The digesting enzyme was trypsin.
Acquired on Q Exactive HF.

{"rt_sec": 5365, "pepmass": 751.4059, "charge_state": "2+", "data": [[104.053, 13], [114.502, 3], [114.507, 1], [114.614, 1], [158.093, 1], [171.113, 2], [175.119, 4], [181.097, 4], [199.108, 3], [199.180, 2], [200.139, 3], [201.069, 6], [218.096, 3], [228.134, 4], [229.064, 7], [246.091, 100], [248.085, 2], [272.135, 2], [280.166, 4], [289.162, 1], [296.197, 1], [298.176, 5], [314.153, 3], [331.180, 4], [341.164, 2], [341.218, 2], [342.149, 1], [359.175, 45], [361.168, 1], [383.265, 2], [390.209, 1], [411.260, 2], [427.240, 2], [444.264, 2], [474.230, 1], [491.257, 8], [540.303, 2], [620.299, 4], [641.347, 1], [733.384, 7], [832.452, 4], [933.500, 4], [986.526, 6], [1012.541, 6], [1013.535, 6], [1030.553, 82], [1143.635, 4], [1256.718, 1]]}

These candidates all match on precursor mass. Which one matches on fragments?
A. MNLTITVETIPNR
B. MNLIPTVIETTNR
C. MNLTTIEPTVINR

Answer: B (MNLIPTVIETTNR). Per candidate, the matched b and y ions number 6 for A, 13 for B and 6 for C.

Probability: 0.99
Fragment annotation: 175.119 = y1, 289.162 = y2, 390.209 = y3, 491.257 = y4, 620.299 = y5, 733.384 = y6, 832.452 = y7, 933.500 = y8, 1030.553 = y9, 1143.635 = y10, 1256.718 = y11, 246.091 = b2, 359.175 = b3, 158.093 = y1-NH3, 272.135 = y2-NH3, 474.230 = y4-NH3, 1012.541 = y9-H2O, 1013.535 = y9-NH3, 229.064 = b2-NH3, 341.164 = b3-H2O, 342.149 = b3-NH3, 218.096 = a2, 331.180 = a3, 171.113 = internal-PT-CO, 181.097 = internal-PT-H2O, 199.108 = internal-PT, 200.139 = internal-NL-CO, 228.134 = internal-NL, 280.166 = internal-PTV-H2O, 298.176 = internal-PTV, 341.218 = internal-NLI, 411.260 = internal-IPTV, 540.303 = internal-PTVIE, 641.347 = internal-PTVIET, 104.053 = imm M